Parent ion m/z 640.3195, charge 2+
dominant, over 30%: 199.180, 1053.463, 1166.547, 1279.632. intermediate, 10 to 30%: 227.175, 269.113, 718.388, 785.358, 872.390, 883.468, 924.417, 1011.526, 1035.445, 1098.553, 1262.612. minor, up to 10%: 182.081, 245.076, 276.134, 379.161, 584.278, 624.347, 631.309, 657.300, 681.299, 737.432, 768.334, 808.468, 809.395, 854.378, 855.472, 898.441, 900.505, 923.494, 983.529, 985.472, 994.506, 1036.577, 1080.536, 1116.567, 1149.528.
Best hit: LLEDKHFQSY
Probability: 0.99
Molecular formula: C59H86N14O18
Monoisotopic mass: 1278.6245 Da
Precursor mass error: -0.0 ppm
Cleavages seen: 8 of 9
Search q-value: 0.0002
Assigned peaks:
| m/z | ion |
|---|---|
| 182.08 | y1 |
| 199.18 | a2 |
| 227.18 | b2 |
| 269.11 | y2 |
| 276.13 | FQ internal |
| 379.16 | y3-H2O |
| 631.31 | prec-H2O²⁺ |
| 681.30 | y5 |
| 718.39 | b6-H2O |
| 809.40 | y6 |
| 855.47 | a7 |
| 883.47 | b7 |
| 924.42 | y7 |
| 983.53 | a8 |
| 994.51 | b8-NH3 |
| 1011.53 | b8 |
| 1035.45 | y8-H2O |
| 1053.46 | y8 |
| 1098.55 | b9 |
| 1149.53 | y9-NH3 |
| 1166.55 | y9 |
| 1279.63 | prec |
Another precursor seems to contribute: DEIDAIGTKRY [z=2] - b2 245.08, y5 624.35, y6 737.43, y7 808.47, y8 923.49, y9 1036.58

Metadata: The sample was prepared from Homo sapiens. The sample: strain: C8166; material: T cell line cells; treatment: uninfected; extract: HLA class I-bound peptides (W6/32 immunoprecipitation). The peptides went into the measurement without being digested by a protease. Instrument for these spectra: Orbitrap Fusion Lumos.